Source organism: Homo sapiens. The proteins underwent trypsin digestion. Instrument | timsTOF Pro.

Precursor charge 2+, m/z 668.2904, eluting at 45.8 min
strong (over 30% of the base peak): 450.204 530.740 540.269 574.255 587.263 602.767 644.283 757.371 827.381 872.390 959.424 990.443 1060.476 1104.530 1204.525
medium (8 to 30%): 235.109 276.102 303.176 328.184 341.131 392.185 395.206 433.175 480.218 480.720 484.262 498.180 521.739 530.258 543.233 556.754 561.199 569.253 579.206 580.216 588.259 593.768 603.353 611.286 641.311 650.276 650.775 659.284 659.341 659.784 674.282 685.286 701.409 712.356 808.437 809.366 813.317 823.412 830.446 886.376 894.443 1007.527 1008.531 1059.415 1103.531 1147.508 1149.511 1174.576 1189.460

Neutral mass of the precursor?
The neutral mass is 1334.566 Da, from (m/z − 1.00728) × 2.

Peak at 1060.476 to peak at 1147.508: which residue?
The separation is 87.032, consistent with serine (S) at residue mass 87.032.

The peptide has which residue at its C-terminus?
Lysine, written K.

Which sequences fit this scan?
{"MGSTSDLGHC(pam)EK": "confident"}

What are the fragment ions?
[(276.102, "b3+"), (433.175, "y3-NH3+"), (450.204, "y3+"), (480.218, "y8++"), (480.720, "y8++ M+1"), (498.180, "int(GHC(pam)E)"), (521.739, "y9-H2O++"), (530.740, "y9++"), (561.199, "b6-H2O+"), (569.253, "y4-H2O+"), (574.255, "y10++"), (579.206, "b6+"), (587.263, "y4+"), (593.768, "y11-H2O++"), (602.767, "y11++"), (644.283, "y5+"), (659.284, "prec-H2O++"), (659.784, "prec-NH3++"), (674.282, "b7-H2O+"), (757.371, "y6+"), (872.390, "y7+"), (886.376, "b9+"), (959.424, "y8+"), (1060.476, "y9+"), (1147.508, "y10+"), (1189.460, "b11+"), (1204.525, "y11+")]

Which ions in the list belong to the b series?
b3, b6, b9 and b11.

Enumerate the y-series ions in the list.
y3, y4, y5, y6, y7, y8, y9, y10 and y11.

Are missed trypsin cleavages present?
Missed cleavages: none.

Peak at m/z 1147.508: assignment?
The identity of the m/z 1147.508 peak is y10+: the last 10 residues (STSDLGHCEK), charge 1+.